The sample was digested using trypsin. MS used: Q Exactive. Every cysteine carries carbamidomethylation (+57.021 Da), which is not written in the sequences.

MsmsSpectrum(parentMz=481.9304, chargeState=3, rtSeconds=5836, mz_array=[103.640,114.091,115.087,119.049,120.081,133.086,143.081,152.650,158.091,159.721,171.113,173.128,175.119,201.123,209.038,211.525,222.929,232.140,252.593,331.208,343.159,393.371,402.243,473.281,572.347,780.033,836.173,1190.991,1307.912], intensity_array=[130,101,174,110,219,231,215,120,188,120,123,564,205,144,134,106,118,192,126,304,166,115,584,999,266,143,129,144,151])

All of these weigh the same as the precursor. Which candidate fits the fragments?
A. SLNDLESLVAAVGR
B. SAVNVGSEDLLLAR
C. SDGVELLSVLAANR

SLNDLESLVAAVGR, choice A. Matched b and y ion counts: 7 for A, 1 for B and 1 for C.

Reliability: 99%
Annotated peaks: 115.087 is internal-AA-CO, 143.081 is internal-AA, 158.091 is y1-NH3, 171.113 is internal-VA, 173.128 is a2, 175.119 is y1, 201.123 is b2, 232.140 is y2, 331.208 is y3, 343.159 is internal-LND, 402.243 is y4, 473.281 is y5, 572.347 is y6